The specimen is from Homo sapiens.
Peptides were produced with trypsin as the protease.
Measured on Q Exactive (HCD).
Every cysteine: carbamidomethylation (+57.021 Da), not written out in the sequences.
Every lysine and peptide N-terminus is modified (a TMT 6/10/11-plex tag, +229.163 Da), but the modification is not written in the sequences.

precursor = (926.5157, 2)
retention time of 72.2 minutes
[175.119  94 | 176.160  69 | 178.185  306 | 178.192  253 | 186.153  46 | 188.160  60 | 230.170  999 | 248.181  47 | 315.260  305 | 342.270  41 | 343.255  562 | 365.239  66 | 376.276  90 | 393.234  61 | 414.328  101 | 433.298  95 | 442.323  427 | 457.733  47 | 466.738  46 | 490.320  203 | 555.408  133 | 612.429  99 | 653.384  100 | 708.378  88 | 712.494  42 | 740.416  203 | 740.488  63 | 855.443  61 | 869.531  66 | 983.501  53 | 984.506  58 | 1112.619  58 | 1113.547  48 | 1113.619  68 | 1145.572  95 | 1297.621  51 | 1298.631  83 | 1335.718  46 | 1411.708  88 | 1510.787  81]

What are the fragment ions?
376.28	y1 +K
433.30	y2 +G
490.32	y3 +G
653.38	y4 +Y
740.42	y5 +S
855.44	y6 +D
983.50	y7 +Q
1297.62	y10 +GQE
343.26	b1 +I
442.32	b2 +V
555.41	b3 +L
612.43	b4 +G
740.49	b5 +Q
869.53	b6 +E
1112.62	b8 +QD
315.26	a1
414.33	a2
712.49	a5
230.17	whole tag
984.51	y7 isotope
1113.62	b8 isotope

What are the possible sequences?
IVLGQEQDSYGGK [confident]

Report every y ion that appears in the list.
y1, y2, y3, y4, y5, y6, y7 and y10.

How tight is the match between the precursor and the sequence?
Since the calculated m/z is 926.5145, the error works out to +1.3 ppm.

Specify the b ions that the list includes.
b1, b2, b3, b4, b5, b6 and b8.

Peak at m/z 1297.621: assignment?
The peak at m/z 1297.621 is the ion y10, which here means the last 10 residues (GQEQDSYGGK), charge 1+.